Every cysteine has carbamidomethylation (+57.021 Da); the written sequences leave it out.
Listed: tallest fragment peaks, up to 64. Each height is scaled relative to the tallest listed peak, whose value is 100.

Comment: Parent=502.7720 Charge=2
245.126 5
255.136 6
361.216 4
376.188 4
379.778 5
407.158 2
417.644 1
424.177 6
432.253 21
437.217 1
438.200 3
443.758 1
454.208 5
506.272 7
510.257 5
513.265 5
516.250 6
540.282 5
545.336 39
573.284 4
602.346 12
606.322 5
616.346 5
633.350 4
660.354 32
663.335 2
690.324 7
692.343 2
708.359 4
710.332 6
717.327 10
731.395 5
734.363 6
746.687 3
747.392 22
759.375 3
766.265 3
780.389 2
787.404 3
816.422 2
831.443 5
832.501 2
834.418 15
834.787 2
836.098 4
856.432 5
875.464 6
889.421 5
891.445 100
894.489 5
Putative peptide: LGSSDLAVSR, 99%
Modified residues: none
Chemical formula: C41H73N13O16
Theoretical neutral mass: 1003.5298 Da
Precursor mass error: -0.4 ppm
Share of listed intensity explained: 49%
Neutral mass: 1003.529 Da
Residues the ladder does not order: S4-D5, V8-R10
Peak labels:
m/z 361.216: y3
m/z 432.253: y4
m/z 545.336: y5
m/z 747.392: y7
m/z 834.418: y8
m/z 891.445: y9
m/z 573.284: b6
m/z 437.217: y9-H2O++

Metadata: The proteins underwent trypsin digestion. Which instrument? timsTOF Pro.